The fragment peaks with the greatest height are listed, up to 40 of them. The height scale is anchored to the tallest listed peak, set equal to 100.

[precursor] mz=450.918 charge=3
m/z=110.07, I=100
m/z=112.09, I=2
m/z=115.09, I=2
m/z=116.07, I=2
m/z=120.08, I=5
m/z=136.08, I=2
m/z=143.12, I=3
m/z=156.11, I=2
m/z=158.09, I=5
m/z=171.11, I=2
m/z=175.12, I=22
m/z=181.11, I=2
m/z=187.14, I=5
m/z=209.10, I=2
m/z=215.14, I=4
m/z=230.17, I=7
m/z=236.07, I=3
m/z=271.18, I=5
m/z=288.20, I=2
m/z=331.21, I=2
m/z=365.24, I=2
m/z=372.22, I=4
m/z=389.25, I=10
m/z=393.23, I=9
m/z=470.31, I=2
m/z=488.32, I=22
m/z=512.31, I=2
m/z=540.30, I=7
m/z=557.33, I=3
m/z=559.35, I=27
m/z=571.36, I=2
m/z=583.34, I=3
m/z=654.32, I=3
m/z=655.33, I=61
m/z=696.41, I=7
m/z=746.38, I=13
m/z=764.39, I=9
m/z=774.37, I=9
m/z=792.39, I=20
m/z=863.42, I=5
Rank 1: [TMT6plex]-YFDHAVTLR, 0.99
Calculated monoisotopic mass: 1349.7295 Da; Bond coverage: 8 of 8; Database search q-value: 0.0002; Source protein: Protein FAM91A1 (NEMVEDRAFT_v1g160479, A7RMC1); Protein positions: 445-453; Organism: Nematostella vectensis
Fragment matches: 175.12 = y1 +R | 288.20 = y2 +L | 389.25 = y3 +T | 488.32 = y4 +V | 559.35 = y5 +A | 696.41 = y6 +H | 393.23 = b1 +[TMT6plex]-Y | 540.30 = b2 +F | 655.33 = b3 +D | 792.39 = b4 +H | 863.42 = b5 +A | 158.09 = y1-NH3 | 271.18 = y2-NH3 | 372.22 = y3-NH3 | 470.31 = y4-H2O | 774.37 = b4-H2O | 365.24 = a1 | 512.31 = a2 | 764.39 = a4 | 143.12 = int(AV-CO) | 171.11 = int(AV) | 181.11 = int(HA-CO) | 187.14 = int(TL-CO) | 209.10 = int(HA) | 215.14 = int(TL) | 110.07 = immonium H | 112.09 = immonium R-NH3 | 120.08 = immonium F | 136.08 = immonium Y | 230.17 = intact tag

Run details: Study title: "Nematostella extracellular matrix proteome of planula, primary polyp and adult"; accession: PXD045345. Species sampled: Nematostella vectensis. Conditions of this sample: material: decellularized mesoglea (extracellular matrix). Cleaved with trypsin. The spectra were recorded on Q Exactive.